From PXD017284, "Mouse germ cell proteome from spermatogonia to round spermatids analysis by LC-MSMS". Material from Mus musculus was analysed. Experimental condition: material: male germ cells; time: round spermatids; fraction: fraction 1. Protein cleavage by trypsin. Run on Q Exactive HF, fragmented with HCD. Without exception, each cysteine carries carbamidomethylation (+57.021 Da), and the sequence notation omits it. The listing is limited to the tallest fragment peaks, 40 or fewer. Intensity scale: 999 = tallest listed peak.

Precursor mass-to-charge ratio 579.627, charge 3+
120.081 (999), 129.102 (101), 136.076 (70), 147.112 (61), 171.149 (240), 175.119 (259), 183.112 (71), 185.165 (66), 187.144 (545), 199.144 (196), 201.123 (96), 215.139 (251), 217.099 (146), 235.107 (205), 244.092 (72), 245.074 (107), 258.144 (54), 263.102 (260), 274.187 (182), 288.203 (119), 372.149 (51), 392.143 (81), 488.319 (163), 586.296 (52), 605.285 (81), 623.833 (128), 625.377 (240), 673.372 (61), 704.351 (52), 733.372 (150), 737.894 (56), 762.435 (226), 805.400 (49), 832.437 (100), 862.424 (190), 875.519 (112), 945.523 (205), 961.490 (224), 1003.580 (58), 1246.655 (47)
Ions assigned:
175.119	y1 +R
288.203	y2 +I
488.319	y4 +SL
625.377	y5 +H
762.435	y6 +H
875.519	y7 +L
1003.580	y8 +Q
1246.655	y10 +NE
623.833	y10^2+
673.372	y11^2+ +V
737.894	y12^2+ +E
263.102	b2 +FD
392.143	b3 +E
235.107	a2
183.112	SL-18 internal
201.123	SL internal
244.092	NE internal
245.074	DE internal
372.149	NEQ internal
120.081	imm F
Peptide: FDEVNEQLHHSLIR [99%]
Elemental formula: C76H117N23O24
Explained intensity: 53%
Bonds covered: 10 of 13
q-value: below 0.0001
Source protein: Axonemal dynein light chain domain-containing protein 1 (Axdnd1, Q3UZ57)
Protein positions: 1023-1036
Observed mass: 1735.859 Da
Order taken from the database: F1-D2, N5-E6, S11-L12